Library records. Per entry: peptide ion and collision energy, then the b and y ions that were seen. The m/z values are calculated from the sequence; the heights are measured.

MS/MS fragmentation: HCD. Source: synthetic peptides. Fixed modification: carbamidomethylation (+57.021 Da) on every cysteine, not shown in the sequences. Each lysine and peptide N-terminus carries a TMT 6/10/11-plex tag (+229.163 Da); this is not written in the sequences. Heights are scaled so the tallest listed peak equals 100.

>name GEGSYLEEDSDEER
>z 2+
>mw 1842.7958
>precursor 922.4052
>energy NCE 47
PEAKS
- (175.119, 100) (y1+)
- (287.192, 23) (b1+)
- (304.162, 61) (y2+)
- (416.234, 27) (b2+)
- (433.204, 48) (y3+)
- (473.256, 21) (b3+)
- (548.231, 3) (y4+)
- (560.288, 59) (b4+)
- (635.263, 26) (y5+)
- (723.351, 41) (b5+)
- (750.290, 4) (y6+)
- (836.435, 12) (b6+)
- (965.478, 7) (b7+)